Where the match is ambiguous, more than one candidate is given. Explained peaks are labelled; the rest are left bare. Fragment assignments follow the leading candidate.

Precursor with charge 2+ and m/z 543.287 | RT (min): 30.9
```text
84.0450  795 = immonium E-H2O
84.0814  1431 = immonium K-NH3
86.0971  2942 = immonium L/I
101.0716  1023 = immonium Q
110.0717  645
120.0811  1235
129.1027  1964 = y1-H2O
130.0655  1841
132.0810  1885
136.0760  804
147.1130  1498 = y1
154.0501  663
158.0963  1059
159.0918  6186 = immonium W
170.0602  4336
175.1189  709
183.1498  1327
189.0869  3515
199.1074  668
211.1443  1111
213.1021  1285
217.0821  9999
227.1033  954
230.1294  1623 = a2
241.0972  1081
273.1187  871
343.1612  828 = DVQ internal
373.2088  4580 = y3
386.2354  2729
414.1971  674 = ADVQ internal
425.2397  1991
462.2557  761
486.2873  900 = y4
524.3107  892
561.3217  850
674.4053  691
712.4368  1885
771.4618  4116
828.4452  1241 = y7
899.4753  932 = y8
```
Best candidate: WADVQLPEK (prob. 99%)
PTMs: none
Chemical formula: C50H76N12O15
Theoretical neutral mass: 1084.5553 Da
Intensity explained: 36%
Bonds covered: 5 of 8
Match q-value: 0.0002
Source protein: Putative helicase MOV-10 (Mov10, P23249)
Residues: 82-90
Protein's organism: Mus musculus
Measured neutral mass: 1084.559 Da
Order taken from the database: D3-Q5, P7-E8

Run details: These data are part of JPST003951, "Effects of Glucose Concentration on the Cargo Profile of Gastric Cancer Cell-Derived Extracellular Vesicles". Source species: Mus musculus. Digestion protease: trypsin. Instrument = Q Exactive.